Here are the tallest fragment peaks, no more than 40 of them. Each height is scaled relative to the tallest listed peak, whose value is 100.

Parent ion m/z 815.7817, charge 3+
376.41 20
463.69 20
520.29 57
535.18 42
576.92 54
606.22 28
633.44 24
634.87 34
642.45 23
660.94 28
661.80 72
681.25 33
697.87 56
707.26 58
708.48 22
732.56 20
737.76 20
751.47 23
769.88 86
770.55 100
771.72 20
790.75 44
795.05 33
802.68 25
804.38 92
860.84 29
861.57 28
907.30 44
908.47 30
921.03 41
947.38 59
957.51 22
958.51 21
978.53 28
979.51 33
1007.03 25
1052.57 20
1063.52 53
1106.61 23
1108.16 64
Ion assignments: y5 at 535.18, y6 at 606.22, b4 at 642.45, y7 at 707.26, b13++ at 769.88, b14-H2O++ at 804.38, b15-H2O++ at 860.84, y9 at 907.30, y9 M+1 at 908.47, b7 at 957.51, y10 at 978.53, b18++ at 1007.03, y11 at 1106.61
Leading candidate: [TMT6plex]-VTLVSNNPLTAQASITATMAGR 0.90
Monoisotopic mass: 2444.3260 Da
Precursor error: -1.1 ppm
Matched intensity: 34%
Backbone bonds with an ion: 9 of 21
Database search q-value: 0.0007
Source protein: Light-harvesting LHII (PAPYR_9303, A0ABQ8UCE8)
Organism: Paratrimastix pyriformis
Observed mass: 2444.323 Da

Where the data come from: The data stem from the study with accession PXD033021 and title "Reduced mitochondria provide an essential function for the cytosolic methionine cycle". The sample comes from Paratrimastix pyriformis. Experimental condition: material: cells; tmt channels: differential centrifugation subcellular fractions (LOPIT). Digestion: trypsin. Data were collected with CID fragmentation on Orbitrap Fusion. Fragment m/z values are accurate only to about 0.5.